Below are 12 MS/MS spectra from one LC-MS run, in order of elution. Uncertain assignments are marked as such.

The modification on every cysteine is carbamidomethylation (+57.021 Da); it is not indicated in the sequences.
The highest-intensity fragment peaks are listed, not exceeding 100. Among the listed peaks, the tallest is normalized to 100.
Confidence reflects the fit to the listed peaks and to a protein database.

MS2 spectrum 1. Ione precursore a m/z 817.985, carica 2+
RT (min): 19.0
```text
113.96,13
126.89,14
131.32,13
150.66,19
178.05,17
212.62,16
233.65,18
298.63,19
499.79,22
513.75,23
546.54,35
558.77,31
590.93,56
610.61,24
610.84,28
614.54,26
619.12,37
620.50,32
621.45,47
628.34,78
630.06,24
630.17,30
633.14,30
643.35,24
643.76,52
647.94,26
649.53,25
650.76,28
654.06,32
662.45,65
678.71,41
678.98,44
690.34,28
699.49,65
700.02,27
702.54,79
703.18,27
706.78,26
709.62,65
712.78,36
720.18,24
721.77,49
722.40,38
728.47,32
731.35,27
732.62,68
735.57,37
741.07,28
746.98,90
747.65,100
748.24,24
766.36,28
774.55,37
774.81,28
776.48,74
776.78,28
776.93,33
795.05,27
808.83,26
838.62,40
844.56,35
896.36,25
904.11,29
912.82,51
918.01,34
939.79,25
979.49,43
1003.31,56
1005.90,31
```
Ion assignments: none
Possible sequences: unknown

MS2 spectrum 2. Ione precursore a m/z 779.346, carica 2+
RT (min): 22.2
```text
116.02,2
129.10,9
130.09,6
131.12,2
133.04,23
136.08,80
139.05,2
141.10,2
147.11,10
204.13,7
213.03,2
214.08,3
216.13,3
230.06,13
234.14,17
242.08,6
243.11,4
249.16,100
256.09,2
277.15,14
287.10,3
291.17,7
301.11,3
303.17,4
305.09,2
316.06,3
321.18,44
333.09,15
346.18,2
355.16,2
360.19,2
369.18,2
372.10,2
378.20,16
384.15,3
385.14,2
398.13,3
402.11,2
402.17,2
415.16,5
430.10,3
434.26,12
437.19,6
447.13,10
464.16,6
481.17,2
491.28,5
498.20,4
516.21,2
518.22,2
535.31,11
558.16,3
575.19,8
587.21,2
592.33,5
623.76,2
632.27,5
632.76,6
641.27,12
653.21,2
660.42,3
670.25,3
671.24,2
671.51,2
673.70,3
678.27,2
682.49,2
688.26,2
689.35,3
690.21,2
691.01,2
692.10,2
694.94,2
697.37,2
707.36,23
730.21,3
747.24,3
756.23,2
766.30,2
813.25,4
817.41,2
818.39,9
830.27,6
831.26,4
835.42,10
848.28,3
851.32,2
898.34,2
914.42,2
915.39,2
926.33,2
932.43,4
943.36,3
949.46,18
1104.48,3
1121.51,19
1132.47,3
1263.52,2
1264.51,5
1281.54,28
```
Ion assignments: none
Possible sequences: no reliable match

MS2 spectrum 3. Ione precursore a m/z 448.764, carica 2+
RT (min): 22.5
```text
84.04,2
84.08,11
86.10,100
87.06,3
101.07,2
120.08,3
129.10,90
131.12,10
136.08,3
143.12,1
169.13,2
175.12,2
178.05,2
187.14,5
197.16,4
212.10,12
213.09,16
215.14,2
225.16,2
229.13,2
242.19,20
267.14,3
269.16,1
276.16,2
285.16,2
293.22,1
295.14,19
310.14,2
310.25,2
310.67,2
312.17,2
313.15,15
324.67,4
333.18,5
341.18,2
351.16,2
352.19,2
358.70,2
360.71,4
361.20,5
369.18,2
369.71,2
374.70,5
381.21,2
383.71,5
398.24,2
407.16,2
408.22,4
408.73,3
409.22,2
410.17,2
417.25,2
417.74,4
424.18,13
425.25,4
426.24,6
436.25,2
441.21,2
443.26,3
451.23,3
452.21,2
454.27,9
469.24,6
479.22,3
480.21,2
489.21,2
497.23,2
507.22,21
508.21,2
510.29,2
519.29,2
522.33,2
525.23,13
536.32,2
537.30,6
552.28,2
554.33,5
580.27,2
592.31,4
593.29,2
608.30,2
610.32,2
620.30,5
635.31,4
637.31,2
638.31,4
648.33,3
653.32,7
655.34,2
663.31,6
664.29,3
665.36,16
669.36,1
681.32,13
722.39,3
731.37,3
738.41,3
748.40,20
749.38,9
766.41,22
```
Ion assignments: none
Possible sequences: no peptide assigned

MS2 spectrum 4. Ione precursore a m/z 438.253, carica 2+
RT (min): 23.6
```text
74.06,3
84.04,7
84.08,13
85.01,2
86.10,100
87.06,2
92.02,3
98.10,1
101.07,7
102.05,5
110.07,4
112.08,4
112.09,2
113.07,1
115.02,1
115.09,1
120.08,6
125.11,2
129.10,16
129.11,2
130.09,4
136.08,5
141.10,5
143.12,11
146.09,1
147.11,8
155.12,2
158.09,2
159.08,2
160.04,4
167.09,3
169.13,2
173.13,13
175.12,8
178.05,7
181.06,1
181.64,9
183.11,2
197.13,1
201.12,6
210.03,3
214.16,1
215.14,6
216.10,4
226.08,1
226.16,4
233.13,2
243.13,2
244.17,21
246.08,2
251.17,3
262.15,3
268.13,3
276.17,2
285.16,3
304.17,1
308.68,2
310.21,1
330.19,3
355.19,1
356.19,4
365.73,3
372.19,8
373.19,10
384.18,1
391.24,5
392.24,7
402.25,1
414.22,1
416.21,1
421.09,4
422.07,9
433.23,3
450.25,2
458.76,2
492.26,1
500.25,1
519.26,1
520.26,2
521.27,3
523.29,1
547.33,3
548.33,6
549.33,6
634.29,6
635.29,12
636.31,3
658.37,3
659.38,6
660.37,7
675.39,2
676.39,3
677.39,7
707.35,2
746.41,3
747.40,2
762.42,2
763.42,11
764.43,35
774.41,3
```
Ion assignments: none
Possible sequences: none found

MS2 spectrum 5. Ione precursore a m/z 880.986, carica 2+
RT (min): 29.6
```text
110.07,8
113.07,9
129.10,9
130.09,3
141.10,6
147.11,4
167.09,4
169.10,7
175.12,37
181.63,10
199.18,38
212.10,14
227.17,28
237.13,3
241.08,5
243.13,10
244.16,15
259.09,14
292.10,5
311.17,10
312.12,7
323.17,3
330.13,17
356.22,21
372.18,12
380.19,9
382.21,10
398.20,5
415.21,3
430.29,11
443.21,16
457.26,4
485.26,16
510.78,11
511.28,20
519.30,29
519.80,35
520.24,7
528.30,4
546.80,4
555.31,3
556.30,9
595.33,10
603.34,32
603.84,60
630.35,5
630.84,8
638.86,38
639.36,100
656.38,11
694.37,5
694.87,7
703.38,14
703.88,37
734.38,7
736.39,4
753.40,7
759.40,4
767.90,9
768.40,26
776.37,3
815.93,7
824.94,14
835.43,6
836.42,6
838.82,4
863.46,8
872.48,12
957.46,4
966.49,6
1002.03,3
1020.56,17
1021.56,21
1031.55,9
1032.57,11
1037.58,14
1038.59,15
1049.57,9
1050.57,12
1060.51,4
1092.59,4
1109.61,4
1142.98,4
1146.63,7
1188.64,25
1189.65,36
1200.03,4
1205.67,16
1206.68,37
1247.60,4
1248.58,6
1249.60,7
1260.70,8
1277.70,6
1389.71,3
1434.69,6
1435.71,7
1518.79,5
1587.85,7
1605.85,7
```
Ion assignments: y1 (175.12) | y3 (430.29) | y5 (656.38) | y9 (1037.58) | y9^2 (519.30) | y11 (1205.67) | y11^2 (603.34) | y12^2 (638.86) | y13^2 (703.38) | y14^2 (767.90) | b2 (227.17) | b3 (356.22) | b4 (485.26) | b5 (556.30) | y5-NH3 (639.36) | y6-NH3 (753.40) | y9-NH3 (1020.56) | y9-NH3^2 (510.78) | y11-NH3 (1188.64) | y13-H2O^2 (694.37) | y15-NH3^2 (815.93) | a2 (199.18) | a4 (457.26) | a5 (528.30) | int(AP-CO) (141.10) | int(AP) (169.10) | int(NP) (212.10) | int(EE-H2O) (241.08) | int(IE) (243.13) | int(EE) (259.09) | int(EEA-H2O) (312.12) | int(PAPG) (323.17) | int(EEA) (330.13) | int(IEE) (372.18) | int(PGIN) (382.21) | int(IEEA) (443.21) | y9^2 isotope (519.80) | y13-H2O^2 isotope (694.87) | y9-NH3 isotope (1021.56) | y9 isotope (1038.59) | y11-NH3 isotope (1189.65)
Possible sequences:
* IIEEAPAPGINPEVRR, very high, 99%
Cleavages seen: 8 of 15

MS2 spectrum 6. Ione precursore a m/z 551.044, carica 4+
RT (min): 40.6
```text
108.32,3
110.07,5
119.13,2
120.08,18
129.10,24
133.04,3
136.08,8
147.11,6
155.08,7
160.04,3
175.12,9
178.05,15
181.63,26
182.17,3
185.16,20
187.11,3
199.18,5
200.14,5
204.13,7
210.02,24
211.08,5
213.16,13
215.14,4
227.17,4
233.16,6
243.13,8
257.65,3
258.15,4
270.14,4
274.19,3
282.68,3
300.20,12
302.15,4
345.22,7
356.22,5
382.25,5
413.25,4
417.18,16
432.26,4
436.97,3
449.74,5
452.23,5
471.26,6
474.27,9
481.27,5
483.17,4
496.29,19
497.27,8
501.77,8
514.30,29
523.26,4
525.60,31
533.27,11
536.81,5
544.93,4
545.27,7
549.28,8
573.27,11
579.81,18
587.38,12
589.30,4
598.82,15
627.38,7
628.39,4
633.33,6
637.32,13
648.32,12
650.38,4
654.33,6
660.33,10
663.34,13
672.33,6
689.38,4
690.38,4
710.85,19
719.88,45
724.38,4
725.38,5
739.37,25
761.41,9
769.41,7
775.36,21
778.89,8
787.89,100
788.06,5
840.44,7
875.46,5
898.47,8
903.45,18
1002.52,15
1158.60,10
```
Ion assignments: y1 (175.12) | y2 (274.19) | y3 (345.22) | y4 (474.27) | y6 (660.33) | y7 (775.36) | y8 (903.45) | y8^2 (452.23) | y9 (1002.52) | y9^2 (501.77) | y11 (1158.60) | y11^2 (579.81) | y12^2 (637.32) | y13^2 (710.85) | y14^2 (739.37) | y15^2 (787.89) | y15^3 (525.60) | b2 (200.14) | b4 (413.25) | b5 (514.30) | b5^2 (257.65) | b6 (627.38) | y15-H2O^2 (778.89) | b5-H2O (496.29) | b5-NH3 (497.27) | int(PG) (155.08) | int(TI) (215.14) | int(PGFD) (417.18) | int(PGFDGV) (573.27) | immonium F (120.08)
Possible sequences:
* AKVNTIPGFDGVVKDADEAVR, very high, 99%
Cleavages seen: 16 of 20

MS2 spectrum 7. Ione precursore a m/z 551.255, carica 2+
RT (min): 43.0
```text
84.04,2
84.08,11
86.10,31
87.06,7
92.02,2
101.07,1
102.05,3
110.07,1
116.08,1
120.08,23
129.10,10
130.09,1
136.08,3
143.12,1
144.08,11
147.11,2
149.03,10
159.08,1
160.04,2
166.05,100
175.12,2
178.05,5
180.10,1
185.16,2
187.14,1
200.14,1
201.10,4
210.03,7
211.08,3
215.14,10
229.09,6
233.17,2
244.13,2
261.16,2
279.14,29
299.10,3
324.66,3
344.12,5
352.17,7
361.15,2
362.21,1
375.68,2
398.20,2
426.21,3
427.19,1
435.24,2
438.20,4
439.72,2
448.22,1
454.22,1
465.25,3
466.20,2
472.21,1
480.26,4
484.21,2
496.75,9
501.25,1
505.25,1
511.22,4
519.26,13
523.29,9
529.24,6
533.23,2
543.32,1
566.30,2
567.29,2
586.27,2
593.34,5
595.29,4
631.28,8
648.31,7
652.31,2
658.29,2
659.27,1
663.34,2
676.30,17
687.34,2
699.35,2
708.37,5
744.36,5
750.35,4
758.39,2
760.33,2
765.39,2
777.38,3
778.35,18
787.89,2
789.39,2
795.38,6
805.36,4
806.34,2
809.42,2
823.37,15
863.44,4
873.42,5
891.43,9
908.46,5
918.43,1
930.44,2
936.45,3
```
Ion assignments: y1 (175.12) | y7 (758.39) | y8 (873.42) | y9 (930.44) | b3 (229.09) | b4 (344.12) | b3-H2O (211.08) | a2 (144.08) | a3 (201.10) | immonium N (87.06)
Possible sequences:
* GNGDASPDGRR, high, 90%
Cleavages seen: 4 of 10

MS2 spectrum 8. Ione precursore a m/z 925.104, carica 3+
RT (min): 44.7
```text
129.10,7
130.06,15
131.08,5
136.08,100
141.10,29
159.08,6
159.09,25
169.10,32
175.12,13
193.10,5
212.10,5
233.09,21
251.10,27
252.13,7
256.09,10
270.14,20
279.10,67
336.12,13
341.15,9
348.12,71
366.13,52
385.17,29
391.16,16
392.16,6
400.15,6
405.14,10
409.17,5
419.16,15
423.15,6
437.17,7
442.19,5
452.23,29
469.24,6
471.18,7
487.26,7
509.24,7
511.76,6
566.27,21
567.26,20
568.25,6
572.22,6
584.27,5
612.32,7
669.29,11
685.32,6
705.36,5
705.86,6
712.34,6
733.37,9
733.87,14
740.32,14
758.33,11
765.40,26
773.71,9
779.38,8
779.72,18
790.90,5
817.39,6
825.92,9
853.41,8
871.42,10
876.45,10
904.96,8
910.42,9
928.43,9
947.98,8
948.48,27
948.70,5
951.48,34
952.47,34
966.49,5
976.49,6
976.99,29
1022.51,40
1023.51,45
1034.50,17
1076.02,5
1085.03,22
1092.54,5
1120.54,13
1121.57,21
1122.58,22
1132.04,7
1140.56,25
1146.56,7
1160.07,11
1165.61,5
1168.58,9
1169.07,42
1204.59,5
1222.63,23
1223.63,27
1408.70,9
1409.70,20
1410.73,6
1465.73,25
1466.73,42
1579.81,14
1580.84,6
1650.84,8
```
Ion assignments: none
Possible sequences: none found

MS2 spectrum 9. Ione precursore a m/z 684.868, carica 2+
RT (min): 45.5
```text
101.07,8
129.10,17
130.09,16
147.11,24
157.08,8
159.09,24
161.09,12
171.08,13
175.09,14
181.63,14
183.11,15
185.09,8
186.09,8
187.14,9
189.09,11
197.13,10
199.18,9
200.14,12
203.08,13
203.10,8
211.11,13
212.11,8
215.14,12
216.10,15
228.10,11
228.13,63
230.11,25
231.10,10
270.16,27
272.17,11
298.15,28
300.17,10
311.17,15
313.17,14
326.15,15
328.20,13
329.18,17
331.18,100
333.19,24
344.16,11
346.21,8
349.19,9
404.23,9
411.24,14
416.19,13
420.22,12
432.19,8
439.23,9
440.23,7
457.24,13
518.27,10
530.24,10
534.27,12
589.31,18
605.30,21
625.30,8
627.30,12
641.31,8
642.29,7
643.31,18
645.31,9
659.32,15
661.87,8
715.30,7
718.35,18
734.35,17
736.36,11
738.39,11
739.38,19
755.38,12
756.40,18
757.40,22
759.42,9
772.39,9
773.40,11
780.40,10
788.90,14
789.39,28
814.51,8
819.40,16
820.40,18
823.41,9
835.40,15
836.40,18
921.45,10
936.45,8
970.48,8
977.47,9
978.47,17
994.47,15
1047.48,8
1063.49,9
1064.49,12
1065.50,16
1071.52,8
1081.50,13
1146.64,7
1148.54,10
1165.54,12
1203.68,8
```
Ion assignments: none
Possible sequences: unidentified

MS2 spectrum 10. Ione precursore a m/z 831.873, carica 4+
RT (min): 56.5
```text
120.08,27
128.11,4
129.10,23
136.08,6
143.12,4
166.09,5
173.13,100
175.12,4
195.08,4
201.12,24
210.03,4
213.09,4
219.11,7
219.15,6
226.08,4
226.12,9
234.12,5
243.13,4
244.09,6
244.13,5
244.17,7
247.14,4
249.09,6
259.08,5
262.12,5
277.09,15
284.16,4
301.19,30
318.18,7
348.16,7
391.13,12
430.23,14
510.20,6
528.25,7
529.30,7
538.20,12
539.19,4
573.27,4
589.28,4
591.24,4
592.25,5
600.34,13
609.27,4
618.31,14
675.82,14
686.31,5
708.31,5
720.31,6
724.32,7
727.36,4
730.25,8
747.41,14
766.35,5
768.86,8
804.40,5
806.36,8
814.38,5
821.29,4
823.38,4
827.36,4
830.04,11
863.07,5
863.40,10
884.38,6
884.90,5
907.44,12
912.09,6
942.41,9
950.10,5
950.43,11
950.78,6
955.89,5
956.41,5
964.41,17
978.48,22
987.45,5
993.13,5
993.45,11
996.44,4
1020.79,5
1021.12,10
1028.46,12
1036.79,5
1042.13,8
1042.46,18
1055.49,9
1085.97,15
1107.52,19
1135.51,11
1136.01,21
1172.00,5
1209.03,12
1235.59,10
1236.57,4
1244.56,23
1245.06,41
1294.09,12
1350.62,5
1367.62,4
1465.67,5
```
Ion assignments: y2 (244.17) | y3 (301.19) | y4 (430.23) | y5 (529.30) | y6 (600.34) | y7 (747.41) | y8 (907.44) | y9 (978.48) | y10 (1107.52) | y11^2 (618.31) | y12 (1350.62) | y12^2 (675.82) | y13 (1465.67) | y14^2 (768.86) | y16^2 (884.38) | y17^2 (964.41) | y18^2 (1028.46) | y19^2 (1085.97) | y19^3 (724.32) | y20^2 (1135.51) | y21^2 (1209.03) | y21^3 (806.36) | y22^2 (1244.56) | y22^3 (830.04) | y23^2 (1294.09) | y23^3 (863.07) | y24^2 (1367.62) | y24^3 (912.09) | y25^3 (950.10) | y26^3 (993.13) | y27^3 (1042.13) | b2 (201.12) | b3 (348.16) | b5 (591.24) | b9 (1055.49) | y1-H2O (129.10) | y3-NH3 (284.16) | y17-NH3^2 (955.89) | b6-H2O (720.31) | a2 (173.13) | int(AF) (219.11) | int(FV-CO) (219.15) | int(EN-H2O) (226.08) | int(NF-CO) (234.12) | int(EN) (244.09) | int(DK) (244.13) | int(FV) (247.14) | int(M(ox)E-CO) (249.09) | int(M(ox)E-H2O) (259.08) | int(NF) (262.12) | int(M(ox)E) (277.09) | int(FVA) (318.18) | int(M(ox)EN) (391.13) | int(M(ox)ENF) (538.20) | immonium F (120.08) | y23^3 isotope (863.40) | y25^3 isotope (950.43) | y27^3 isotope (1042.46) | y20^2 isotope (1136.01) | y22^2 isotope (1245.06)
Possible sequences:
* TVM(ox)ENFVAFVDKCCAADDKEACFAVEGPK, very high, 99%
Cleavages seen: 25 of 28

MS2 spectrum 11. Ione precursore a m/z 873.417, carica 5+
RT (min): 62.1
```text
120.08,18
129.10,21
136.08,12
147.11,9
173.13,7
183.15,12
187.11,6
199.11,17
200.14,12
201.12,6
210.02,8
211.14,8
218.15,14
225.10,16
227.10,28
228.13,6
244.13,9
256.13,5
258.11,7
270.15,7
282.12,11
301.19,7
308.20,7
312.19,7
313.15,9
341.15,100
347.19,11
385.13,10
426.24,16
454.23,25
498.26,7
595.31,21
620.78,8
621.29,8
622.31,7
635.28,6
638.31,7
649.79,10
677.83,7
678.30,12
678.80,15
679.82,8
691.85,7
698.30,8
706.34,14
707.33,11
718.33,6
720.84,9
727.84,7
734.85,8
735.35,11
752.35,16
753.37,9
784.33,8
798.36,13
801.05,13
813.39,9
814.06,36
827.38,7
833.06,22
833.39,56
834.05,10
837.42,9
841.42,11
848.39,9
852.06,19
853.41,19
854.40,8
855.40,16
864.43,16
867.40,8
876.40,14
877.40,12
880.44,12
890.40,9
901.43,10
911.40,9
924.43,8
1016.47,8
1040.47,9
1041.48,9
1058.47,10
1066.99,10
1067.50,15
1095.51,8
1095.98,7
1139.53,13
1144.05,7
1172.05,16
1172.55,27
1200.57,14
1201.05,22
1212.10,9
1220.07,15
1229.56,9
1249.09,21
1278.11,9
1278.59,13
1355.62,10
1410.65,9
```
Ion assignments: none
Possible sequences: unidentified

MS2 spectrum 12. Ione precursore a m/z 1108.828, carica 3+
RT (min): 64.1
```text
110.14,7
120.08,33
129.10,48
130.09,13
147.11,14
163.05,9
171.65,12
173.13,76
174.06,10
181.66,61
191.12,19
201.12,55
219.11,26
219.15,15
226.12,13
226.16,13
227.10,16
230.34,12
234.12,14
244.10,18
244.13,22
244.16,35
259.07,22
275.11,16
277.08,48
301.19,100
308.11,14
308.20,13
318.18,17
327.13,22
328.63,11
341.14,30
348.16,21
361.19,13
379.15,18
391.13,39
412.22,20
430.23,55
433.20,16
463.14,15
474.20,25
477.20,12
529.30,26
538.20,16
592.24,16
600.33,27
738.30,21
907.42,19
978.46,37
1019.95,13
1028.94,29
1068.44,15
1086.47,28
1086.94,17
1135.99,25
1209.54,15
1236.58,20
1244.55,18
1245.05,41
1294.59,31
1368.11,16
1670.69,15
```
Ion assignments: y1 (147.11) | y2 (244.16) | y3 (301.19) | y4 (430.23) | y5 (529.30) | y6 (600.33) | y8 (907.42) | y9 (978.46) | y22^2 (1244.55) | b2 (201.12) | b3 (348.16) | b4 (477.20) | b6 (738.30) | b21^2 (1209.54) | y1-H2O (129.10) | y1-NH3 (130.09) | y2-H2O (226.16) | y4-H2O (412.22) | y18-NH3^2 (1019.95) | a2 (173.13) | int(AF-CO) (191.12) | int(AF) (219.11) | int(DK) (244.13) | int(M(ox)E-H2O) (259.07) | int(M(ox)E) (277.08) | int(CF) (308.11) | int(FVA) (318.18) | int(NFV) (361.19) | int(ACF) (379.15) | int(M(ox)EN) (391.13) | int(M(ox)ENF) (538.20) | immonium F (120.08) | y22^2 isotope (1245.05)
Possible sequences:
* TVM(ox)ENFVAFVDKCCAADDKEACFAVEGPK, high, 90%
Cleavages seen: 13 of 28

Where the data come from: Source organism: Mus musculus. Sample details: material: keratinocytes; genotype: Cre-inducible TurboID-MAP3K1 transgenic. The protein sample was treated with trypsin for digestion. Instrument: Orbitrap Eclipse, HCD.